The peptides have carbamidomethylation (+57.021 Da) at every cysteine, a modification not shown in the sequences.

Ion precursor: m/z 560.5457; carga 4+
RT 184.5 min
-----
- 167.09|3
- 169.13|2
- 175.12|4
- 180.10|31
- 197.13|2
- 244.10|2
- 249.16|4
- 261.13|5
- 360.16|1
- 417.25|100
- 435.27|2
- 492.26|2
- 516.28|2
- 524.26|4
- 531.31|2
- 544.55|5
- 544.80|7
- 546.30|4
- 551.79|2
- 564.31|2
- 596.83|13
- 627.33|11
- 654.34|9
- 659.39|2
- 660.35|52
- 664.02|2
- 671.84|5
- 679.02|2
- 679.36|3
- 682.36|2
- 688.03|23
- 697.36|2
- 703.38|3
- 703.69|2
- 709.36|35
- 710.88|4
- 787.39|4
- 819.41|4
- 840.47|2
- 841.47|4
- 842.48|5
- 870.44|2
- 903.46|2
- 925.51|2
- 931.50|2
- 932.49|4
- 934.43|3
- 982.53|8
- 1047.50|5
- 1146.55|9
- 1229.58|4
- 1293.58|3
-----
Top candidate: IM[Oxidation]VSRSELDMLDIREIFR - confident
Formula: C96H163N27O30S2
Monoisotopic mass: 2238.1501 Da
Error: +1.6 ppm
Intensity explained: 65%
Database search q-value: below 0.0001
Measured neutral mass: 2238.154 Da
Order taken from the database: S4-E7, L11-D12, I13-R14, I16-F17
Annotation:
417.25,y6++
660.35,y16+++
709.36,y17+++
596.83,y9++
627.33,y15+++
654.34,y10++
544.80,precursor-CH4SO++++ isotope
261.13,b2
544.55,precursor-CH4SO++++
546.30,y4-H2O
524.26,b9++
710.88,y11++
819.41,b7
932.49,b8
175.12,y1
564.31,y4
931.50,y7-NH3
197.13,b2-CH4SO
531.31,y8++
435.27,y3
360.16,internal-LDM

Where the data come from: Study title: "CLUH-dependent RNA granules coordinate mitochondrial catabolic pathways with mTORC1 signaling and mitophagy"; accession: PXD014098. Sample organism: Mus musculus. Sample details: material: primary hepatocytes; genotype: liver-specific Cluh knockout. Protease used: trypsin. MS2 spectra: HCD, acquired on Q Exactive.